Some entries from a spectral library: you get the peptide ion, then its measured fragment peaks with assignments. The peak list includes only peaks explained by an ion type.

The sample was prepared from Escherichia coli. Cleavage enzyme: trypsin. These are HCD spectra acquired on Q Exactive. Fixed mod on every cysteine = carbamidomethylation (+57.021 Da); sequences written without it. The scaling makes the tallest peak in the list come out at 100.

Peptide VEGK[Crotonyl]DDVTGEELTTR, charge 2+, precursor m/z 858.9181
102.055 2 immonium E
175.119 12 y1
201.123 25 a2
229.119 27 b2
254.150 21 int GK[Crotonyl]
276.166 10 y2
286.140 4 b3
312.155 3 int K[Crotonyl]D
330.130 3 int DDV
365.181 13 int EGK[Crotonyl]-H2O
369.175 18 int GK[Crotonyl]D
377.214 22 y3
383.190 15 int EGK[Crotonyl]
427.183 4 int K[Crotonyl]DD
464.251 2 b4-H2O
482.259 8 b4
484.205 10 int GK[Crotonyl]DD
490.295 14 y4
498.217 3 int EGK[Crotonyl]D
597.293 3 b5
619.341 18 y5
712.313 7 b6
748.378 8 y6
805.405 57 y7
888.437 3 y8-H2O
906.453 100 y8
1005.521 33 y9
1120.551 34 y10
1235.578 67 y11
1488.730 20 y13
Confidence: confident